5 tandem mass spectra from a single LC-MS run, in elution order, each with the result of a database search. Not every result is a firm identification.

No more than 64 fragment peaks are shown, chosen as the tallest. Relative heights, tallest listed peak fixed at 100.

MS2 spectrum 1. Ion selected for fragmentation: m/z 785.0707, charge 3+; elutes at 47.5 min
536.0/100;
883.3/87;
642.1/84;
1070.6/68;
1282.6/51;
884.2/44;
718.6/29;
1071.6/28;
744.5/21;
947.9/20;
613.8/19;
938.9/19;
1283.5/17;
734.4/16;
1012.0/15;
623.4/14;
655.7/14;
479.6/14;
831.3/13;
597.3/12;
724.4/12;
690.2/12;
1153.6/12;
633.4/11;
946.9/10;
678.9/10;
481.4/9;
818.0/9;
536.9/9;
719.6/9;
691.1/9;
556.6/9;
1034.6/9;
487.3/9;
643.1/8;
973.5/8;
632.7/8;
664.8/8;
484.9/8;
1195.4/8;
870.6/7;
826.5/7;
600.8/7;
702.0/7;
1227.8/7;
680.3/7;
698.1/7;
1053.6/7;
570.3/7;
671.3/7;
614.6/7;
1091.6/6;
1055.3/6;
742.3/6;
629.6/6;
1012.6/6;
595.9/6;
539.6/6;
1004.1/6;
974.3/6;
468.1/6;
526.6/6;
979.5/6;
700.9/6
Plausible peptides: unassigned

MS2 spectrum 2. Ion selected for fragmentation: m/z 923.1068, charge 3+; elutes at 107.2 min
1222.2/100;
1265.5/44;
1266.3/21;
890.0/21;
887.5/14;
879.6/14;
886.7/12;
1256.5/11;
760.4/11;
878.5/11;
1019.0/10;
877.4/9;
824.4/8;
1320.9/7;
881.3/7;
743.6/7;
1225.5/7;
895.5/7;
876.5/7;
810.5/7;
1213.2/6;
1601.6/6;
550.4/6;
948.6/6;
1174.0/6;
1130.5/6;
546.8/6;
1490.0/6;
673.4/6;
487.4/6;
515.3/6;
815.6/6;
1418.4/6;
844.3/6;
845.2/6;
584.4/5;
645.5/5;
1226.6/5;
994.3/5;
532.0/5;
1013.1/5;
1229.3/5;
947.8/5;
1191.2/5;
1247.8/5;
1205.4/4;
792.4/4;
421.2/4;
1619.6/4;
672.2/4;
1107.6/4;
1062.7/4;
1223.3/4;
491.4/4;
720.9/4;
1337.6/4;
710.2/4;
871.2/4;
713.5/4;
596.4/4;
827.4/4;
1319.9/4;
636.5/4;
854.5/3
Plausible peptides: {"VHSPSGALEEC[Carbamidomethyl]YVTEIDQDKYAVR via the M+1 peak": 0.75, "something else": 0.25}
Annotated peaks: 1222.2 [y21++], 1265.5 [y22++], 890.0 [y23+++], 879.6 [y7+], 886.7 [b16++], 1256.5 [y22-H2O++], 878.5 [b9+], 584.4 [b11++], 994.3 [y8+], 421.2 [b4+], 1107.6 [y9+], 1337.6 [y11+]

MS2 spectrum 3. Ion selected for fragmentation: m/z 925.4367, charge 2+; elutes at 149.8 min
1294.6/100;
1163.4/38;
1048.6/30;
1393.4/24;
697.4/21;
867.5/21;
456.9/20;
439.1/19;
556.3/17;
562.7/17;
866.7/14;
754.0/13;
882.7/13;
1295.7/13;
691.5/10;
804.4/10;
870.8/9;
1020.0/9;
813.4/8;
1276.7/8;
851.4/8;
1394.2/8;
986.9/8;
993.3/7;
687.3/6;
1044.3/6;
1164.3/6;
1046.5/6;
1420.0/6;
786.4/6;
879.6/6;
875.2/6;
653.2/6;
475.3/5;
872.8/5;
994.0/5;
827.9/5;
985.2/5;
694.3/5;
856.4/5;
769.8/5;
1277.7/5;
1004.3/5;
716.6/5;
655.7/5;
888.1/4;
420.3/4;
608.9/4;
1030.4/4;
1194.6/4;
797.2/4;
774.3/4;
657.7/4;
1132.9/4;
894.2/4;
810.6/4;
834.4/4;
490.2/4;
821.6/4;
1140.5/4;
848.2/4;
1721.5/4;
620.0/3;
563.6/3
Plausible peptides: {"C[Pyro-carbamidomethyl]LSLVMDDEIESEAKK": 0.75, "something else": 0.25}
Annotated peaks: 1294.6 [y11+], 1163.4 [y10+], 1048.6 [y9+], 1393.4 [y12+], 697.4 [y12++], 439.1 [b4-H2O+], 556.3 [b5+], 754.0 [y13++], 1295.7 [y11+ isotope], 691.5 [y6+], 804.4 [y7+], 1276.7 [y11-H2O+], 687.3 [b6+], 1164.3 [y10+ isotope], 1046.5 [b9+], 786.4 [y7-H2O+], 475.3 [y4+], 1030.4 [y9-H2O+], 774.3 [a7+]

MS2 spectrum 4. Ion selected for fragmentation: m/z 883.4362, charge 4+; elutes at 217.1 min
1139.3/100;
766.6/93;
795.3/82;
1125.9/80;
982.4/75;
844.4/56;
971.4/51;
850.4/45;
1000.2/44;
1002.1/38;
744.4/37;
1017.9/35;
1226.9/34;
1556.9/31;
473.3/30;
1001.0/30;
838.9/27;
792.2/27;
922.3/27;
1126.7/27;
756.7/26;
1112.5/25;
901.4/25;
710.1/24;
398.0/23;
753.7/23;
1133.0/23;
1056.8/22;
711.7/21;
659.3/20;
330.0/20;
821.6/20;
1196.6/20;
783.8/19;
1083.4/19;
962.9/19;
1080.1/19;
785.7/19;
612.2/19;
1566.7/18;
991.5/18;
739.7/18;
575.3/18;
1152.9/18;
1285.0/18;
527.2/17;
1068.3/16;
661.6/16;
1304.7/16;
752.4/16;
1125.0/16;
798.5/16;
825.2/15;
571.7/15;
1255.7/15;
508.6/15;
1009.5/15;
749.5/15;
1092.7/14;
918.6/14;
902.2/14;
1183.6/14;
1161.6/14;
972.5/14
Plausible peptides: {"FQSSAVM[Oxidation]ALQEASEAYLVGLFEDTNLC[Carbamidomethyl]AIHAK via the M+1 peak": 0.90}
Mods: oxidation on M7 and carbamidomethylation on C27 | Explained intensity: 30% | Residues the ladder does not order: F1-E11, S13-E14, F21-K32
Annotated peaks: 766.6 [y13++], 1125.9 [y20++], 982.4 [y17++], 844.4 [y15++], 971.4 [b18++], 1000.2 [b19++], 1017.9 [y18++], 901.4 [y16++], 710.1 [y12++], 1056.8 [b20++ or y29+++], 1566.7 [b15+], 1161.6 [y21++]

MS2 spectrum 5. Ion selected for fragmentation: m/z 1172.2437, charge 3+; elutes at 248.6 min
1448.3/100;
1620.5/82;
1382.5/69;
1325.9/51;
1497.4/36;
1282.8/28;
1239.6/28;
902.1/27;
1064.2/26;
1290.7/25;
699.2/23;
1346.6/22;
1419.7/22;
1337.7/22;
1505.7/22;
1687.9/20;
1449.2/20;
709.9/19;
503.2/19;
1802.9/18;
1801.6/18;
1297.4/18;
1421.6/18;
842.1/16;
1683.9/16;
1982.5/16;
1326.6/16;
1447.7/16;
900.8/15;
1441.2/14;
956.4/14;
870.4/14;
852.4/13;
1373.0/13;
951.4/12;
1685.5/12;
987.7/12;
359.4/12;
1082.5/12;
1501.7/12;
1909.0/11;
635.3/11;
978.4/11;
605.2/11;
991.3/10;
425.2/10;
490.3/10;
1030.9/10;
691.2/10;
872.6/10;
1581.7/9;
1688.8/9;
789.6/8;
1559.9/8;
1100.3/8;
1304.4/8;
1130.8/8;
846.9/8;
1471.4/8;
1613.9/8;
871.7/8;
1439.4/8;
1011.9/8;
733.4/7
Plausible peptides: {"FQSSAVMALQ[Deamidated]EASEAYLVGLFEDTNLC[Carbamidomethyl]AIHAK": 0.55, "FQSSAVMALQEASEAYLVGLFEDTNLC[Carbamidomethyl]AIHAK via the M+1 peak": 0.20, "FQSSAVMALQEASEAYLVGLFEDTN[Deamidated]LC[Carbamidomethyl]AIHAK": 0.05, "something else": 0.20}
Annotated peaks for the first candidate: 1448.3 [y26++], 1620.5 [y30++], 1382.5 [y25++], 1497.4 [y27++], 1290.7 [y23++], 699.2 [y6+], 1687.9 [y15+], 709.9 [y12++], 503.2 [b5-H2O+], 900.8 [y16++], 1082.5 [y19++], 1688.8 [y15+ isotope], 1439.4 [y26-H2O++], 733.4 [b7-H2O+]

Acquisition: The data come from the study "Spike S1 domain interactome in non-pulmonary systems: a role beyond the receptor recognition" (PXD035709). Organism of origin: Homo sapiens. Mem-PER membrane protein extraction; S1-Fc pulldown on Dynabeads protein G with a pre-clearing bead control; SDS elution; S-Trap tryptic digestion; nanoLC C18 260 min gradient, LTQ Orbitrap XL, DDA top10 CID. Sample conditions: strain: HK-2 (kidney); material: cell membrane protein extract; treatment: pre-clearing control (naked protein G beads); extract: protein G bead eluate (5% SDS). The enzyme used for digestion was trypsin. Ions fragmented via CID. Expect fragment mass errors of up to 0.5 m/z.